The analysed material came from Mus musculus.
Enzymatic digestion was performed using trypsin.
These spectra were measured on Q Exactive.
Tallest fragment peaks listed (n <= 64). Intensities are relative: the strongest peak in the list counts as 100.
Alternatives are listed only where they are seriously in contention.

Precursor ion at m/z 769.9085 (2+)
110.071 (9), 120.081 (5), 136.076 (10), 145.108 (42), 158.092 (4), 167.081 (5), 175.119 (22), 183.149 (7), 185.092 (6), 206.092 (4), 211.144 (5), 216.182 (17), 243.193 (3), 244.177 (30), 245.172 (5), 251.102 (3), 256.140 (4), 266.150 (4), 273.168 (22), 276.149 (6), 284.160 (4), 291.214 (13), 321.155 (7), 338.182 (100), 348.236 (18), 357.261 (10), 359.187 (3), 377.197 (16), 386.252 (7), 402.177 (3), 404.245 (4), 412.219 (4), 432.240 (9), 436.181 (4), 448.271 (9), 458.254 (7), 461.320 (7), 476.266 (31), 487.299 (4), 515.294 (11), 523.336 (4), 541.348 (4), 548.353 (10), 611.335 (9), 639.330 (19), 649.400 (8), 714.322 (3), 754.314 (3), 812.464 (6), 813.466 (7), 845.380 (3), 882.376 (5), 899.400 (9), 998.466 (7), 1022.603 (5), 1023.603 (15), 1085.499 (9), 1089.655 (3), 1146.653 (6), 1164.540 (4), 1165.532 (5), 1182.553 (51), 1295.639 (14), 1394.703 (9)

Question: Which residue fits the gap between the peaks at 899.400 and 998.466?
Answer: A gap of 99.066 fits valine (V), residue mass 99.068.

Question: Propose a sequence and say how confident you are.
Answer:
1. [iTRAQ4plex]-VLPSVQGGGFDYR	firm, 99%

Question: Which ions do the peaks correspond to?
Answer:
175.119: y1
338.182: y2
714.322: y6
899.400: y8
998.466: y9
1085.499: y10
1182.553: y11
1295.639: y12
244.177: b1
357.261: b2
541.348: b4
158.092: y1-NH3
321.155: y2-NH3
436.181: y3-NH3
754.314: y7-NH3
882.376: y8-NH3
1164.540: y11-H2O
1165.532: y11-NH3
523.336: b4-H2O
216.182: a1
167.081: internal-PS-H2O
183.149: internal-LP-CO
185.092: internal-PS
211.144: internal-LP
266.150: internal-PSV-H2O
284.160: internal-PSV
412.219: internal-PSVQ
120.081: Imm-F
136.076: Imm-Y
145.108: tag ion

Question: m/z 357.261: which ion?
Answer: Identity of m/z 357.261: b2 - the first 2 residues (VL), charge 1+.

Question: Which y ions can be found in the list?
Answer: y1, y2, y6, y8, y9, y10, y11 and y12.